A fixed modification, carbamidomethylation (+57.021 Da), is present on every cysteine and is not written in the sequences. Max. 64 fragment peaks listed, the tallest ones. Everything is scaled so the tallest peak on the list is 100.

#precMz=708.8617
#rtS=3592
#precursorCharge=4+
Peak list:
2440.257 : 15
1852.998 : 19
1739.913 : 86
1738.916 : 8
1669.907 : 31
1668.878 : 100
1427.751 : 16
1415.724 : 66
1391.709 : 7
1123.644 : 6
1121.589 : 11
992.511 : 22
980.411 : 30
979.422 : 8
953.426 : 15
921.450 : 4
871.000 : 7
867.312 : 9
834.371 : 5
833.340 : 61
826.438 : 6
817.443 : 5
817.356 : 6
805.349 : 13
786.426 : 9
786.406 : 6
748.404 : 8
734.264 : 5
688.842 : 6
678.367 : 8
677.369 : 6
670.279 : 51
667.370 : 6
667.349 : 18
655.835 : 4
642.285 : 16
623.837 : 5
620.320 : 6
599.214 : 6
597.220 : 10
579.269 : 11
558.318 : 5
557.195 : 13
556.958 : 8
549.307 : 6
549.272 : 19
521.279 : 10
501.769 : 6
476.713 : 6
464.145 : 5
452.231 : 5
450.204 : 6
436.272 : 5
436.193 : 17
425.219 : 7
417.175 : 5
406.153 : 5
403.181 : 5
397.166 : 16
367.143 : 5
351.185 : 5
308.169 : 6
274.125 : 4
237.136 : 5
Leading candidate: VHCCLYFIAPSGHGLKPLDIEFMK - very strong
Molecular formula: C130H198N32O33S3
Calculated monoisotopic mass: 2831.3961 Da
Precursor error: +7.6 ppm
Cleavages seen: 11 of 23
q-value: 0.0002
Order not shown by the fragments: V1-H2, P10-K16, P17-D19, I20-E21, F22-K24
Annotation:
237.136  b2
308.169  HGL internal
397.166  b3
417.175  b6++
425.219  y3
436.193  PSGHG internal
556.958  y15+++
557.195  b4
597.220  CCLY internal
642.285  a5
667.349  y5
670.279  b5
805.349  a6
833.340  b6
980.411  b7
992.511  y8
1668.878  y15
1739.913  y16
1852.998  y17

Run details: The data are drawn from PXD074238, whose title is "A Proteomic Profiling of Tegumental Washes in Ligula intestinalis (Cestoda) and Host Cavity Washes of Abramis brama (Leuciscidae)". Experimental condition: extract: PBS wash with protease inhibitors. The sample was digested using trypsin. Instrument for these spectra: timsTOF Pro.